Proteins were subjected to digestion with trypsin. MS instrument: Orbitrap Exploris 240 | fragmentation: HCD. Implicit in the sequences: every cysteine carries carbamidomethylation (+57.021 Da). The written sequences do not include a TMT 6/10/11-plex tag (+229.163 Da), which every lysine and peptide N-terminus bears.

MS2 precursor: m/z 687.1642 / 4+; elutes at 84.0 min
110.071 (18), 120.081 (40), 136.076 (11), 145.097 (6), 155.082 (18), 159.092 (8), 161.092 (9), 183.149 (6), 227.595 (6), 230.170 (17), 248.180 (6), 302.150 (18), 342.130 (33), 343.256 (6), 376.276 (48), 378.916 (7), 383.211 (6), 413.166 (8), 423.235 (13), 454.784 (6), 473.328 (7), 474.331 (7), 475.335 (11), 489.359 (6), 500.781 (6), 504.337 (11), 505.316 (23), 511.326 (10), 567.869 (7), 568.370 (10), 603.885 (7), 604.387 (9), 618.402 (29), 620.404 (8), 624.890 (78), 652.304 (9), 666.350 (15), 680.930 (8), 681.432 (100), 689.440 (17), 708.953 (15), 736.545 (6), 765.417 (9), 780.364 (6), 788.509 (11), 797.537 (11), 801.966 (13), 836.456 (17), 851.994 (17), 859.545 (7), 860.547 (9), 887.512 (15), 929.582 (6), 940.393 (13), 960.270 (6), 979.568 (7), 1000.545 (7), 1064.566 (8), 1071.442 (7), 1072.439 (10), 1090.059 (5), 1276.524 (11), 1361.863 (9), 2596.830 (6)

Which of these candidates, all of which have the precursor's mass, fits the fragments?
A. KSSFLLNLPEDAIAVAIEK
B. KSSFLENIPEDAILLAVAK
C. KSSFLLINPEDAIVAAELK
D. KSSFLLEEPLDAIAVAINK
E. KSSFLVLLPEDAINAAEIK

A, i.e. KSSFLLNLPEDAIAVAIEK.

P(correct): 99%
Fragment annotation: 681.432 b(8)++, 624.890 b(7)++, 376.276 y(1), 120.081 F immonium, 342.130 int. PED, 618.402 y(3), 505.316 y(2), 851.994 b(11)++, 230.170 whole tag, 689.440 y(4), 887.512 b(12)++, 788.509 y(5), 511.326 b(5)++, 1361.863 b(8), 413.166 int. PEDA, 979.568 b(14)++, 859.545 y(6), 567.869 b(6)++, 454.784 b(4)++